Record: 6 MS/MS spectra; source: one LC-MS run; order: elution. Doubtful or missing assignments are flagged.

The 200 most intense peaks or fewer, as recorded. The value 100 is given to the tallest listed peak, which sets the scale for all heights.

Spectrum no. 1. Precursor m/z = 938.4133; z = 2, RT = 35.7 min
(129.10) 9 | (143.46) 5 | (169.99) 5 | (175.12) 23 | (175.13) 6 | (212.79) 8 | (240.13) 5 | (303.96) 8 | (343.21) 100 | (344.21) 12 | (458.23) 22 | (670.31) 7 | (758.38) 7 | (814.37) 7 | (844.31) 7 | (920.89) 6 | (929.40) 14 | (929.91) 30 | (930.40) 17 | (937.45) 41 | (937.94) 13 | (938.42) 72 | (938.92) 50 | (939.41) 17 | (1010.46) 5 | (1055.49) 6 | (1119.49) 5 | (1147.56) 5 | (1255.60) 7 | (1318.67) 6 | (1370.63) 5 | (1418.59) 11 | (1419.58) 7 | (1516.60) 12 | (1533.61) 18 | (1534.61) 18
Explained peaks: y1 +R = 175.12, y3 +PA = 343.21, y4 +D = 458.23, y6 +PD = 670.31, b7 = 844.31, b9 +FK = 1119.49, b12 +SPD = 1418.59, b13 +D = 1533.61, b13-NH3 = 1516.60, p-H2O(2+) = 929.40, p-NH3(2+) = 929.91, p(2+) = 938.42, y3 iso1 = 344.21, p(2+) iso1 = 938.92, p(2+) iso2 = 939.41, b13 iso1 = 1534.61
Matches:
1. NGKYDLDFKSPDDPAR plus a calcium ion in place of two protons (+37.947 Da), site not determined, weak, 40%

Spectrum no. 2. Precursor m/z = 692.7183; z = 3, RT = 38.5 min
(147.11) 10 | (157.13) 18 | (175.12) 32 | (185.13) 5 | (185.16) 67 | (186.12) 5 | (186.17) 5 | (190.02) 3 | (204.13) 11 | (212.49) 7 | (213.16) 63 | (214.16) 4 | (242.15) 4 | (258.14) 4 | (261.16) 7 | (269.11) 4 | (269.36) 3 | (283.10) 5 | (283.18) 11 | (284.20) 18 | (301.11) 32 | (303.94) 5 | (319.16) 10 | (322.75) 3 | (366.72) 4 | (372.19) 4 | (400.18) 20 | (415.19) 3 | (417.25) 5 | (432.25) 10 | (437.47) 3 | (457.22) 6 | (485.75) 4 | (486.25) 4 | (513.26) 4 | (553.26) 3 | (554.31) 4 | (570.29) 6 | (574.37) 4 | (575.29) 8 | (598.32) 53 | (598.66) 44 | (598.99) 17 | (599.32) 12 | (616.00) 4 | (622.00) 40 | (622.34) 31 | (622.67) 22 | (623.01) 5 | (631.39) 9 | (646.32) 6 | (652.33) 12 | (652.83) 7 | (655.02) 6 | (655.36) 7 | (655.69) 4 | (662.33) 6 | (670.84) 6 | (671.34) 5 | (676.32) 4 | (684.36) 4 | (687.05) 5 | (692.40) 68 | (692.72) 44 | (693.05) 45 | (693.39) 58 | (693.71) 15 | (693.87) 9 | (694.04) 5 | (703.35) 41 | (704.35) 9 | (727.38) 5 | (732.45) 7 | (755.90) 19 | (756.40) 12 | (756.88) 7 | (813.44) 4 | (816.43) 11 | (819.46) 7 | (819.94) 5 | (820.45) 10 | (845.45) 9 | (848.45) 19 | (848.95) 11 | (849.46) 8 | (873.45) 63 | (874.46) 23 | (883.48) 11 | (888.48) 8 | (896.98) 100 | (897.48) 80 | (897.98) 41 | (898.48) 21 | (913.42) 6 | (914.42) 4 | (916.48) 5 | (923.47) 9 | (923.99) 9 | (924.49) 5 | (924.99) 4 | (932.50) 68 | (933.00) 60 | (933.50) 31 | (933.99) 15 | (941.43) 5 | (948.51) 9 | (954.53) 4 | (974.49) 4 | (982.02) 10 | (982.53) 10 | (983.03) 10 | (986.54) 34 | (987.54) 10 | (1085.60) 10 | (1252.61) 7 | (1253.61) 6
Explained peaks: y1 +R = 175.12, y5 = 574.37, y6 +G = 631.39, y7(2+) +T = 366.72, y9 +ES = 948.51, y13(2+) = 670.84, y14(2+) +I = 727.38, y15(2+) +G = 755.90, y16(2+) +K = 819.94, y17(2+) +G = 848.45, y18(2+) +P = 896.98, y18(3+) = 598.32, y19(2+) +A = 932.50, y19(3+) = 622.00, y20(3+) +V = 655.02, b2 +IV = 213.16, b3 +A = 284.20, y13-NH3(2+) = 662.33, y18-NH3(2+) = 888.48, y19-NH3(2+) = 923.99, a2 = 185.16, p-NH3(3+) = 687.05, p(3+) = 692.72, LA-CO internal = 157.13, LA internal = 185.13, GK internal = 186.12, GSI internal = 258.14, PGK internal = 283.18, a2 iso1 = 186.17, b2 iso1 = 214.16, y18(3+) iso1 = 598.66, y18(3+) iso2 = 598.99, y19(3+) iso1 = 622.34, y19(3+) iso2 = 622.67, y20(3+) iso1 = 655.36, y20(3+) iso2 = 655.69, y13(2+) iso1 = 671.34, p(3+) iso1 = 693.05, y15(2+) iso1 = 756.40, y16(2+) iso1 = 820.45, y17(2+) iso1 = 848.95, y17(2+) iso2 = 849.46, y18(2+) iso1 = 897.48, y18(2+) iso2 = 897.98, y18(2+) iso3 = 898.48, y19-NH3(2+) iso1 = 924.49, y19-NH3(2+) iso2 = 924.99, y19(2+) iso1 = 933.00, y19(2+) iso2 = 933.50
Matches:
1. IVAPGKGILAADESTGSIAKR and a sodium ion in place of a proton (+21.982 Da), position not fixed by the fragments, strong, 90%

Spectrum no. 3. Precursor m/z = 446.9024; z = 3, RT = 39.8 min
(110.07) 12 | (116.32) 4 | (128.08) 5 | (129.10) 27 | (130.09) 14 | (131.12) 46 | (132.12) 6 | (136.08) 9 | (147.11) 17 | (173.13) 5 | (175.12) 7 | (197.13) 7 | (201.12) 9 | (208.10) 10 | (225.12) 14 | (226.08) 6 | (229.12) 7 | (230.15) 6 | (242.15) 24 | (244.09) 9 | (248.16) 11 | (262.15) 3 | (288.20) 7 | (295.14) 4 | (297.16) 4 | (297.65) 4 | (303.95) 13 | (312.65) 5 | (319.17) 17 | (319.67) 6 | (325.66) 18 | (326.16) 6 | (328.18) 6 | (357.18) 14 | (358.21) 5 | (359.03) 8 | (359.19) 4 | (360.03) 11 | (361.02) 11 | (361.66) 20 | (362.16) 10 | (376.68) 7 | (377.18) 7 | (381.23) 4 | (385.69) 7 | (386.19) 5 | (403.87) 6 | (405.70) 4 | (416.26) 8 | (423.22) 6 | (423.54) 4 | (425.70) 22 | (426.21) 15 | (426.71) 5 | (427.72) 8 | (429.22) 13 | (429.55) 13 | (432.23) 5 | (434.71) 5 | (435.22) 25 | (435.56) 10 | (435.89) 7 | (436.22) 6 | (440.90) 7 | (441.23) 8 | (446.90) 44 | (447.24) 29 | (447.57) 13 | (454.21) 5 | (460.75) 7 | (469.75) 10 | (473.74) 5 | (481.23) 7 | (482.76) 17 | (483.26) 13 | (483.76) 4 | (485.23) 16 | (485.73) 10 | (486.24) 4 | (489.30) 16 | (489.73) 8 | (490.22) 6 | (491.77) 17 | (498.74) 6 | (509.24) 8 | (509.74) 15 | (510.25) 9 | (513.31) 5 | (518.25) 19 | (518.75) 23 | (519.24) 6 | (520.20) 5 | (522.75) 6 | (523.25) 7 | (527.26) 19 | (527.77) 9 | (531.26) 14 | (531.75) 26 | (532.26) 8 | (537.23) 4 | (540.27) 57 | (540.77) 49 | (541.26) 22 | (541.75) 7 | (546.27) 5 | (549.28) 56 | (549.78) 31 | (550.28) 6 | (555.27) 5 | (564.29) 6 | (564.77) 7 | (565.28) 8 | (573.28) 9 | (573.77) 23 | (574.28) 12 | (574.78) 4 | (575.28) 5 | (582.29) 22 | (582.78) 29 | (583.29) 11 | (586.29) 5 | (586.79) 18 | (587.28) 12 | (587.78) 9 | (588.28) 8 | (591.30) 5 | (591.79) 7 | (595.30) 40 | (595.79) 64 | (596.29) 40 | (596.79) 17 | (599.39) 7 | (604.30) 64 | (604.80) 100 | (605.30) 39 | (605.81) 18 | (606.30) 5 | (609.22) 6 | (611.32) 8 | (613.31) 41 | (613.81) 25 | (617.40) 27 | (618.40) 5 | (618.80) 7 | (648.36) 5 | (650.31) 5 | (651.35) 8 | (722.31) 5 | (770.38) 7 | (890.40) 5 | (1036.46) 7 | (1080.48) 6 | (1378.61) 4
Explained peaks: y1 +K = 147.11, y2 +T = 248.16, y4 +LQ = 489.30, y5 +K = 617.40, y6 +D[+37.9469] = 770.38, y6(2+) = 385.69, y7(2+) +V = 435.22, y8(2+) +L = 491.77, y8(3+) = 328.18, y9(2+) +D = 549.28, y10(2+) +Q = 613.31, b2 +LQ = 242.15, b3 +D = 357.18, b6 +LVD[+37.9469] = 722.31, b7(2+) +K = 425.70, y1-H2O = 129.10, y1-NH3 = 130.09, y2-H2O = 230.15, y3-H2O = 358.21, y3-NH3 = 359.19, y5-H2O = 599.39, y6-H2O(2+) = 376.68, y6-NH3(2+) = 377.18, y8-H2O(2+) = 482.76, y9-H2O(2+) = 540.27, y10-H2O(2+) = 604.30, y10-NH3(2+) = 604.80, b2-NH3 = 225.12, p-H2O(3+) = 440.90, p-NH3(3+) = 441.23, p(3+) = 446.90, DL-CO internal = 201.12, DL internal = 229.12, QD internal = 244.09, y6(2+) iso1 = 386.19, p(3+) iso1 = 447.24, p(3+) iso2 = 447.57, y8-H2O(2+) iso1 = 483.26, y8-H2O(2+) iso2 = 483.76, y9-H2O(2+) iso1 = 540.77, y9(2+) iso1 = 549.78, y9(2+) iso2 = 550.28, y10-NH3(2+) iso1 = 605.30, y10(2+) iso1 = 613.81, y5 iso1 = 618.40
Matches:
1. LQDLVDKLQTK with a calcium ion in place of two protons (+37.947 Da); the site is not settled, strong, 90%

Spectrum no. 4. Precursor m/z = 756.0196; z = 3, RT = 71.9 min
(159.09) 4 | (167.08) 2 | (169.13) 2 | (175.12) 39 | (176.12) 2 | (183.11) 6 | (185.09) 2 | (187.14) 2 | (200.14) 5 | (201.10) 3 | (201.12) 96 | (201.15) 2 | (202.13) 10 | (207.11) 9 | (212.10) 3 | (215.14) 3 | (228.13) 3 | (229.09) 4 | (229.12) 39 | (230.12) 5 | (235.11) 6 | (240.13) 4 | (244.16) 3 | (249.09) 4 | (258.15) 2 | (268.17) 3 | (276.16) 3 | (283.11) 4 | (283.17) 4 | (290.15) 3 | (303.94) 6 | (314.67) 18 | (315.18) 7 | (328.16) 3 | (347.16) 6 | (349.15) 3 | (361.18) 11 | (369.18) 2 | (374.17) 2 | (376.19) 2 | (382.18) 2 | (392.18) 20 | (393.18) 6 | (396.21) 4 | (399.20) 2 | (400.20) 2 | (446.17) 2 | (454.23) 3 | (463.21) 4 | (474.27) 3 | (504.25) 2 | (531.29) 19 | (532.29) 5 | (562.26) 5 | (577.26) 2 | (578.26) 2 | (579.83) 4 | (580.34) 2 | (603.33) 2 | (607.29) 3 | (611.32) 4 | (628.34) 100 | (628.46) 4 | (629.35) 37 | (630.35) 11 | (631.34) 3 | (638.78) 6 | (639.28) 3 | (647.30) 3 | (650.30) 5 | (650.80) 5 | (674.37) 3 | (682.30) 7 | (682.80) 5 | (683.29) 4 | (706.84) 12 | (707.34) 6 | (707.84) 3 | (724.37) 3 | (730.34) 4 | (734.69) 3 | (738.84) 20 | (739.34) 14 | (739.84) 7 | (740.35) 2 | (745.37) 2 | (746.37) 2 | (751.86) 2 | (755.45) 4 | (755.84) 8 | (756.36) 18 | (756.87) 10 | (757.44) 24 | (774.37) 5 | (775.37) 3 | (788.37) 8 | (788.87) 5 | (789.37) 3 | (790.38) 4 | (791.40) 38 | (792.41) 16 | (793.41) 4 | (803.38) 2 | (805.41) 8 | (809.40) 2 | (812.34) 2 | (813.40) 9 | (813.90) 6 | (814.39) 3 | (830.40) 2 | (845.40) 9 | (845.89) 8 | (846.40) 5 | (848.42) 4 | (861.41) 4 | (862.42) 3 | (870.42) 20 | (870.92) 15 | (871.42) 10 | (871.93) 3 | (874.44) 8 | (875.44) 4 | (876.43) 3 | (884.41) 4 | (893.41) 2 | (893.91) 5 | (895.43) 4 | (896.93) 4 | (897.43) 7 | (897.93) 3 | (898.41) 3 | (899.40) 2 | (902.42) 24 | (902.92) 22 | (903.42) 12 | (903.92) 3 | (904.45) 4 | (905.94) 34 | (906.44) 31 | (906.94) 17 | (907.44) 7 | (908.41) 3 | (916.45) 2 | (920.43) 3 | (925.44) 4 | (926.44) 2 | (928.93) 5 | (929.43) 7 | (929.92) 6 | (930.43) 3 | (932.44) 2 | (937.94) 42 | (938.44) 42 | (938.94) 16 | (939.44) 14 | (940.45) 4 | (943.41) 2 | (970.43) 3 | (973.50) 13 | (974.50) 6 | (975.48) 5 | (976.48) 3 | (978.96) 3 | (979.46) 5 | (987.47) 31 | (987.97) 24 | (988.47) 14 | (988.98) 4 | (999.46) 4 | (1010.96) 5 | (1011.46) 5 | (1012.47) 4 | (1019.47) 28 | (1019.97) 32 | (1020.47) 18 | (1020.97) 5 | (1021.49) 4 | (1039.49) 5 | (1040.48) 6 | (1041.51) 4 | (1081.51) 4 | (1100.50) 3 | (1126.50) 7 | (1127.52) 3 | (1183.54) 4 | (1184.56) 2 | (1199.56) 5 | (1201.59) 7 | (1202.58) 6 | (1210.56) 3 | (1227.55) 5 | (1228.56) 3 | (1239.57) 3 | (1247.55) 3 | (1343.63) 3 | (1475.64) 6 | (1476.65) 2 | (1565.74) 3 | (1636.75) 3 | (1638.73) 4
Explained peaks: -
Matches: no peptide assigned

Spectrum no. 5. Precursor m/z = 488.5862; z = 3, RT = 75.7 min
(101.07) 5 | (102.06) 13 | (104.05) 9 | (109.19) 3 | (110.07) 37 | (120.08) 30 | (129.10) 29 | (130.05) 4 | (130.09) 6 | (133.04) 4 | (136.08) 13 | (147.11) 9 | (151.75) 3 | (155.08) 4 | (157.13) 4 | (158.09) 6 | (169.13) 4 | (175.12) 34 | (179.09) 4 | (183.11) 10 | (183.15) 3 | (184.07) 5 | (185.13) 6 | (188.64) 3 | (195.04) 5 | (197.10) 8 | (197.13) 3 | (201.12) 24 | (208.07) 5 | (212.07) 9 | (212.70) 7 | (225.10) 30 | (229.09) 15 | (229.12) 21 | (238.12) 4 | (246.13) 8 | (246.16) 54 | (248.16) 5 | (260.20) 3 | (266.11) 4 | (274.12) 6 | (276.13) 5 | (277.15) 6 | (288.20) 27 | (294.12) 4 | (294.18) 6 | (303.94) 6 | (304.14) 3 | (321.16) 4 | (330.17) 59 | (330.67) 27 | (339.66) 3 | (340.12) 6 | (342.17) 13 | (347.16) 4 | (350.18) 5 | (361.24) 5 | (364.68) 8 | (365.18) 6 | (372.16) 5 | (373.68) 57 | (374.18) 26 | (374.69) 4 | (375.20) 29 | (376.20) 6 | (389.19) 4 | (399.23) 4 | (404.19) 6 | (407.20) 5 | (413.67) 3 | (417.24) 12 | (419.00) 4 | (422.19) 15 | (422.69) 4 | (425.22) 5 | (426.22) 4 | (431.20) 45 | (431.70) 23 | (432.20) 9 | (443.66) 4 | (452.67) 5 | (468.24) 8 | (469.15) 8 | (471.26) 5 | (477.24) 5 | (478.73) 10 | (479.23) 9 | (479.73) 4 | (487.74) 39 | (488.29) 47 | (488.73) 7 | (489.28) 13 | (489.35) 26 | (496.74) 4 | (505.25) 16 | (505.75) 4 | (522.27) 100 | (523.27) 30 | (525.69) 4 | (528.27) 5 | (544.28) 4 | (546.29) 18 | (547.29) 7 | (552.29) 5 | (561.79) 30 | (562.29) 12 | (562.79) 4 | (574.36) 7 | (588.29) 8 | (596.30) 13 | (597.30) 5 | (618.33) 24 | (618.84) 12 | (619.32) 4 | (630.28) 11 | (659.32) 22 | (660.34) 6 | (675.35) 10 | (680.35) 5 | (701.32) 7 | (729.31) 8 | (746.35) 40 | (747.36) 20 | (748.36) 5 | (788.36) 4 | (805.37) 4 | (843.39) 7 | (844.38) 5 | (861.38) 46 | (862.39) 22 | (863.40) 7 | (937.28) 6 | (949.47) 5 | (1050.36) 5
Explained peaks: y1 +R = 175.12, y2 +L = 288.20, y3 +E = 417.24, y4 +E = 546.29, y8(2+) = 505.25, y9(2+) +L = 561.79, y10(2+) +L = 618.33, y11(2+) +N = 675.35, b2 +NN = 229.09, b3 +L = 342.17, b7 = 805.37, y1-NH3 = 158.09, y3-H2O = 399.23, y4-H2O = 528.27, y8-NH3(2+) = 496.74, b2-NH3 = 212.07, b7-NH3 = 788.36, Imm-Q = 101.07, Imm-E = 102.06, y8(2+) iso1 = 505.75, y4 iso1 = 547.29, y9(2+) iso1 = 562.29, y10(2+) iso1 = 618.84
Matches:
1. NNLLQAELEELR, carrying a sodium ion in place of a proton (+21.982 Da) at an undetermined site, strong, 90%

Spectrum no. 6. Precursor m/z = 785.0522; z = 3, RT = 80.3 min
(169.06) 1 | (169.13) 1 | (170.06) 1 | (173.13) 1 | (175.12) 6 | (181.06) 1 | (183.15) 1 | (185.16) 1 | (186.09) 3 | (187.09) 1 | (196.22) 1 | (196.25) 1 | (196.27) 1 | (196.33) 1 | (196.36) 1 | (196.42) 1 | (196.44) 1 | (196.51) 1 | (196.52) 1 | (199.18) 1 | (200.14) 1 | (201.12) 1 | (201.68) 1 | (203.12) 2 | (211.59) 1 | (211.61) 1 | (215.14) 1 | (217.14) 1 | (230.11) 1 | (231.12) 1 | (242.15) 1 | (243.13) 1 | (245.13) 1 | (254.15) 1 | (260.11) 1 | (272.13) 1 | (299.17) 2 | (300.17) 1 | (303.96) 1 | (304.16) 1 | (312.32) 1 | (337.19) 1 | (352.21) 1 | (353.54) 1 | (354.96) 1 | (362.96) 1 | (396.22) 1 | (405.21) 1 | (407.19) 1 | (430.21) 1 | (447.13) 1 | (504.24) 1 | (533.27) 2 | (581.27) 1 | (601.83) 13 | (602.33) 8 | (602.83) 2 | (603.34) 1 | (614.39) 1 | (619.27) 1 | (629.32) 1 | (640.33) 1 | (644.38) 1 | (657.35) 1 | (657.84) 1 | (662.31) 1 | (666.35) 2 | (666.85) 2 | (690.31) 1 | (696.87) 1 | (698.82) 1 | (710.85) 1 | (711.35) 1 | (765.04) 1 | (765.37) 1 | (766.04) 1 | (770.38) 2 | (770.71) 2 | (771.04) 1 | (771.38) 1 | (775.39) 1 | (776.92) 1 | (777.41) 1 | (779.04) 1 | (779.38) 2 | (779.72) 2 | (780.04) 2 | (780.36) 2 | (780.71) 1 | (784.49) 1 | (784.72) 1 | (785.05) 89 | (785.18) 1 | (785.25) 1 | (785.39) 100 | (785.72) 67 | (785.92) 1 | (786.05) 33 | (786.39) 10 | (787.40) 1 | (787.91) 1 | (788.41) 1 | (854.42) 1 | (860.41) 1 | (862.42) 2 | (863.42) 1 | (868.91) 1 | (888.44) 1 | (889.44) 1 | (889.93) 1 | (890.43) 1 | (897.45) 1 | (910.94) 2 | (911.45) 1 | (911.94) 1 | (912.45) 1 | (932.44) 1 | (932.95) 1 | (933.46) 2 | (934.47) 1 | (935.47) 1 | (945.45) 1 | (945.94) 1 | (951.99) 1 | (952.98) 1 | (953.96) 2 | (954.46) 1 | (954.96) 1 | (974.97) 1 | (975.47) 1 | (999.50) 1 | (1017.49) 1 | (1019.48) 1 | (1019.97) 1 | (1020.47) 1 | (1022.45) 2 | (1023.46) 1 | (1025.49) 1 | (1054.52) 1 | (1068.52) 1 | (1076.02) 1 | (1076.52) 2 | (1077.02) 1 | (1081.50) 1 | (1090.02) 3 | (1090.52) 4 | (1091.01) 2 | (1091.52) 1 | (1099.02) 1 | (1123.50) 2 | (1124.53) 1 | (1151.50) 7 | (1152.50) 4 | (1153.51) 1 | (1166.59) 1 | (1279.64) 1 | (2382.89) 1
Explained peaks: y1 +R = 175.12, y2 +E = 304.16, y3 +T = 405.21, y4 +Q = 533.27, y5 +E = 662.31, y6 +L = 775.39, y7 +S = 862.42, y8 +A = 933.46, y10(2+) +LR = 601.83, y11(2+) +E = 666.35, y13(2+) +IE = 787.40, b2 +AN = 186.09, b3 +L = 299.17, b4 +M = 430.21, b6 +QA = 629.32, b9 +E[+21.9819]IE = 1022.45, b10 +E = 1151.50, b12(2+) +LR = 710.85, b16(2+) = 910.94, b17(2+) +Q = 974.97, b18(2+) +T = 1025.49, b19(2+) +E = 1090.02, y11-H2O(2+) = 657.35, y14-NH3(2+) = 854.42, y15-NH3(2+) = 889.93, y16-NH3(2+) = 953.96, y17-NH3(2+) = 1019.48, y18-NH3(2+) = 1076.02, b2-NH3 = 169.06, b19-NH3(2+) = 1081.50, a10 = 1123.50, p-H2O(3+) = 779.04, p(3+) = 785.05, SL-CO internal = 173.13, SL internal = 201.12, IE-CO internal = 215.14, LM-CO internal = 217.14, QT internal = 230.11, IE internal = 243.13, LM internal = 245.13, MQ internal = 260.11, b2 iso1 = 187.09, b3 iso1 = 300.17, y10(2+) iso1 = 602.33, y10(2+) iso2 = 602.83, y11-H2O(2+) iso1 = 657.84, y11(2+) iso1 = 666.85, b12(2+) iso1 = 711.35, p-H2O(3+) iso1 = 779.38, p-H2O(3+) iso2 = 779.72, p-H2O(3+) iso3 = 780.04, p(3+) iso1 = 785.39, p(3+) iso2 = 785.72, p(3+) iso3 = 786.05, y7 iso1 = 863.42, y15-NH3(2+) iso1 = 890.43, b16(2+) iso1 = 911.45, y8 iso1 = 934.47, y8 iso2 = 935.47, y16-NH3(2+) iso1 = 954.46, y16-NH3(2+) iso2 = 954.96, b17(2+) iso1 = 975.47, y17-NH3(2+) iso1 = 1019.97, y17-NH3(2+) iso2 = 1020.47, b9 iso1 = 1023.46, y18-NH3(2+) iso1 = 1076.52, y18-NH3(2+) iso2 = 1077.02, b19(2+) iso1 = 1090.52, b10 iso1 = 1152.50, b10 iso2 = 1153.51
Matches:
1. ANLMQAEIEELRASLEQTER and a sodium ion in place of a proton (+21.982 Da), position not fixed by the fragments, strong, 90%

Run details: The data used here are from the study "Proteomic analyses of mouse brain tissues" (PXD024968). organism=Mus musculus. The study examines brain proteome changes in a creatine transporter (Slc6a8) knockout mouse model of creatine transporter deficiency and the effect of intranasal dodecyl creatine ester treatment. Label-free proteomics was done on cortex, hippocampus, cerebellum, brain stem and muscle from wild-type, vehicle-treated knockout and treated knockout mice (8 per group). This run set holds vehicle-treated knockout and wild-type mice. The proteins were cleaved with trypsin. Instrument: Q Exactive HF, HCD.